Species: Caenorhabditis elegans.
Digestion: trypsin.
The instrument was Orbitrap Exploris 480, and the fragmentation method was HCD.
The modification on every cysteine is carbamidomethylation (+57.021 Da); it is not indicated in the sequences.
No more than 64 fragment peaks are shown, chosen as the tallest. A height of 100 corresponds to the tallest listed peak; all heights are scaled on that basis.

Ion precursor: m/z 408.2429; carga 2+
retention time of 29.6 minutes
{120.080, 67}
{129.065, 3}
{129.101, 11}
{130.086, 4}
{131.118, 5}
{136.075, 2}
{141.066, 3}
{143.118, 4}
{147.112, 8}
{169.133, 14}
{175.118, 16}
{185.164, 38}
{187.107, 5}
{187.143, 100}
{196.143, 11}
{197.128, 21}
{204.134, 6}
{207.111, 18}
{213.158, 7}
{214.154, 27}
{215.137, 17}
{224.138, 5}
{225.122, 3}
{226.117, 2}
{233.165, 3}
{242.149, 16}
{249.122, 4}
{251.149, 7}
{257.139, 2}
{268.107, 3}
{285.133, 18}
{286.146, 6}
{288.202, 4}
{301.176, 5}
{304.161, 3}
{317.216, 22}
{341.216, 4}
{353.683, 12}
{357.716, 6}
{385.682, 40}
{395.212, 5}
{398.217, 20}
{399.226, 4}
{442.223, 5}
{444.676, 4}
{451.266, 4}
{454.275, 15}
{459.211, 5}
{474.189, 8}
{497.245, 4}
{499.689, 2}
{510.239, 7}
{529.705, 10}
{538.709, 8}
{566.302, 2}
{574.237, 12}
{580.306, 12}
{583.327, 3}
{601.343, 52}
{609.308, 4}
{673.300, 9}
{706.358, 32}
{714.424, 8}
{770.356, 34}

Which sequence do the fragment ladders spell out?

At charge 2+, a precursor m/z of 408.2429 gives a neutral mass of 814.471 Da.

From a start of water plus a proton (19.018), the y ions read from the C-terminal end:
y1 147.112: +128.094 = K
y2 204.134: +57.022 = G
y3 317.216: +113.082 = L/I
y4 454.275: +137.059 = H
y5 601.343: +147.068 = F
y6 714.424: +113.081 = L/I
From the last y ion to the whole peptide (MH+): 101.05 = T

TLFHLGK is the matched peptide, and its calculated mass is 814.470 Da. The masses do not tell L from I, so that choice is not read from the ladders.

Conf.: secure
Fragment annotation: 187.143 is a2; 120.080 is immonium F; 601.343 is y5; 317.216 is y3; 197.128 is b2-H2O; 398.217 is internal-LFH; 285.133 is internal-FH; 215.137 is b2; 454.275 is y4; 129.101 is y1-H2O; 714.424 is y6; 147.112 is y1; 251.149 is internal-HL; 204.134 is y2; 357.716 is y6^2+; 187.107 is y2-NH3; 301.176 is y5^2+; 130.086 is y1-NH3; 257.139 is internal-FH-CO